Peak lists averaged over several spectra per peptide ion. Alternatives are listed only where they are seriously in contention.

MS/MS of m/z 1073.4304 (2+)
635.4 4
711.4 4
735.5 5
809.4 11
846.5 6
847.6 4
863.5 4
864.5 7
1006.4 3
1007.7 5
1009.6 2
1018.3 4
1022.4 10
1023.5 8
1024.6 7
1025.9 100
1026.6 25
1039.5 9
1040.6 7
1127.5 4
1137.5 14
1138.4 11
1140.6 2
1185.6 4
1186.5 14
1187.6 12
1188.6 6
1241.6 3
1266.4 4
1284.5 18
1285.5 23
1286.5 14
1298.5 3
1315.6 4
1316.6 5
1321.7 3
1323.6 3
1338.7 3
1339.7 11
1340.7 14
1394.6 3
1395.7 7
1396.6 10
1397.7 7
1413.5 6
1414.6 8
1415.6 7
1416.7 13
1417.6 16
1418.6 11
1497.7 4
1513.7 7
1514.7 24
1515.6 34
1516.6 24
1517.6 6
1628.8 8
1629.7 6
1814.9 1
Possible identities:
1. AFDDAITEFDNVSEDS[Phospho]YK - 0.30
2. AFDDAITEFDNVS[Phospho]EDSYK - 0.30
Localization is not certain.
Fragment ions (first sequence): 809.4 y7-H3PO4 | 863.5 b8 | 1185.6 y10-H3PO4 | 1266.4 y10-NH3 | 1321.7 b12-NH3 | 1338.7 b12 | 1394.6 y11-H2O | 1513.7 y12

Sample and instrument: Organism of origin: Plasmodium falciparum. Method used for fragmentation: CID. Expect fragment mass errors of up to 0.5 m/z.